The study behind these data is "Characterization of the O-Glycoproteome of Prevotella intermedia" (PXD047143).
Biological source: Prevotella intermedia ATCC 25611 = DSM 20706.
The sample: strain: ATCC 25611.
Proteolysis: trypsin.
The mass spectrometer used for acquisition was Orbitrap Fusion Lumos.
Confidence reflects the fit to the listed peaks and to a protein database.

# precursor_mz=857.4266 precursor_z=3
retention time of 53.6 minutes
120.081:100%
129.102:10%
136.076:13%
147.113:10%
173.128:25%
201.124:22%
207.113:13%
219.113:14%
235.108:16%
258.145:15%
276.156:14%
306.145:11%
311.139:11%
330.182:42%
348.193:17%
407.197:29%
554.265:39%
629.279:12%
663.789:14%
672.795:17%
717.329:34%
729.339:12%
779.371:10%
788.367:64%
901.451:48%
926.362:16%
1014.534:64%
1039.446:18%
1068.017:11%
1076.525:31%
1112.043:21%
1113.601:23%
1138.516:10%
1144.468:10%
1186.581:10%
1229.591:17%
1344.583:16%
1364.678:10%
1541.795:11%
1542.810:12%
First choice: LSFAGADETHNSNLVLIAYFMEK (prob. 0.99)
Modified residues: none
Monoisotopic mass: 2569.2523 Da
Mass error: +2.2 ppm
Share of listed intensity explained: 87%
Peaks accounted for: imm(F) (120.081), y1-H2O (129.102), imm(Y) (136.076), y1 (147.113), a2 (173.128), b2 (201.124), SF-CO internal (207.113), FA internal (219.113), SF internal (235.108), y2-H2O (258.145), y2 (276.156), SFA internal (306.145), YF internal (311.139), b3-H2O (330.182), b3 (348.193), y3 (407.197), y4 (554.265), b13-H2O^2 (663.789), b13^2 (672.795), y5 (717.329), b14^2 (729.339), y6 (788.367), y7 (901.451), y8 (1014.534), y19-NH3^2 (1068.017), y19^2 (1076.525), y20^2 (1112.043), y9 (1113.601), b13 (1344.583), y13 (1541.795), y13 iso1 (1542.810)